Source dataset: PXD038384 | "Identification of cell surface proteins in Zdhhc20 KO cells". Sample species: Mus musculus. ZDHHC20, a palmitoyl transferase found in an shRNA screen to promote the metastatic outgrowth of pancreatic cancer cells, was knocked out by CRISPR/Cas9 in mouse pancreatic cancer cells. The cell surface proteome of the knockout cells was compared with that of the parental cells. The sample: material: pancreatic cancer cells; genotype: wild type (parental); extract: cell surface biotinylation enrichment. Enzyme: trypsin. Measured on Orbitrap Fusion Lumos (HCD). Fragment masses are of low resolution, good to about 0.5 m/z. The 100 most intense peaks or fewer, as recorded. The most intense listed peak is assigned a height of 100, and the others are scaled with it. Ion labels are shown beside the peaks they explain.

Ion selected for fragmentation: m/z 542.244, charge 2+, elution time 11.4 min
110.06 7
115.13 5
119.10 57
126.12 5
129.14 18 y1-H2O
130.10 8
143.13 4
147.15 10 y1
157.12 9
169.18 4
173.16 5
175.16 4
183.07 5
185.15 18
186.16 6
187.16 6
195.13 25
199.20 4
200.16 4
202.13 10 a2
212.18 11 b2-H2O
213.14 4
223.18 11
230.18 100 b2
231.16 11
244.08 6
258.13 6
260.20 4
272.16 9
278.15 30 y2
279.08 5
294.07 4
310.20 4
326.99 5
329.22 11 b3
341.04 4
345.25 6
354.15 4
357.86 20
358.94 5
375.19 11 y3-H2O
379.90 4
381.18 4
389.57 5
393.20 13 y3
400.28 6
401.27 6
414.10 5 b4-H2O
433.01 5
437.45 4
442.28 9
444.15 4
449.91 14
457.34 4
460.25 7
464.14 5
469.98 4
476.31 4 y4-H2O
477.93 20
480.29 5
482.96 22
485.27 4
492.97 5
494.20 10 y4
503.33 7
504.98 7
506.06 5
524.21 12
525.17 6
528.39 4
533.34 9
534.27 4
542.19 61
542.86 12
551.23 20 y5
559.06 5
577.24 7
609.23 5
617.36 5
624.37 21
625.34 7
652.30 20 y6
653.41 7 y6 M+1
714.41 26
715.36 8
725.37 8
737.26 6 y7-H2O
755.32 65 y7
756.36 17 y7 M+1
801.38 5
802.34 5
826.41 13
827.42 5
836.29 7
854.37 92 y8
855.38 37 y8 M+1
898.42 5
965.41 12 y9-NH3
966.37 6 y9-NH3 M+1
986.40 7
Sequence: TQVCTGTDMK
Match probability: 0.99
PTMs: none
Protein: Receptor tyrosine-protein kinase erbB-2 (Erbb2, P70424)
Species: Mus musculus
Precursor neutral mass: 1082.473 Da
Specificity: one end was not made by the enzyme